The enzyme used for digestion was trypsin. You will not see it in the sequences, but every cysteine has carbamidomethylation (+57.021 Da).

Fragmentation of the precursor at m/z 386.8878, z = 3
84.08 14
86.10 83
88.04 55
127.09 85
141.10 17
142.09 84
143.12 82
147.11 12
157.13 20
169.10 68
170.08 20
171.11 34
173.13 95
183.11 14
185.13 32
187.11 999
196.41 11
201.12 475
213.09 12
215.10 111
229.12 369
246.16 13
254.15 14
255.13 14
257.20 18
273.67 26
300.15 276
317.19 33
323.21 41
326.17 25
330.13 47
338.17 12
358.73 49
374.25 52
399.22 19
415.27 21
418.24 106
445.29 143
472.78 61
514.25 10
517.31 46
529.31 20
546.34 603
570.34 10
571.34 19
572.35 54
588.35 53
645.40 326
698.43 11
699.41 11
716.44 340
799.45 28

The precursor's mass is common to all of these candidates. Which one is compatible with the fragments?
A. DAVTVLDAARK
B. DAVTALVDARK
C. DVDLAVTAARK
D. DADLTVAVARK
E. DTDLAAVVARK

Option C. Matches (b and y ions) = 3 for A, 3 for B, 14 for C, 2 for D and 2 for E.

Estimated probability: 0.99
Marked peaks: [(187.11, "a2"), (546.34, "y5"), (201.12, "internal VT"), (229.12, "internal DL"), (716.44, "y7"), (645.40, "y6"), (300.15, "internal DLA"), (445.29, "y4"), (215.10, "b2"), (173.13, "internal VT-CO"), (86.10, "imm L/I"), (143.12, "internal AV-CO"), (472.78, "y9++"), (88.04, "a1"), (374.25, "y3"), (358.73, "y7++"), (330.13, "b3"), (323.21, "y6++"), (171.11, "internal AV"), (185.13, "internal LA"), (273.67, "y5++"), (415.27, "y8++"), (157.13, "internal LA-CO"), (529.31, "y5-NH3"), (399.22, "internal VDLA"), (84.08, "imm K-NH3"), (183.11, "internal VT-H2O"), (147.11, "y1"), (699.41, "y7-NH3"), (698.43, "y7-H2O"), (514.25, "b5")]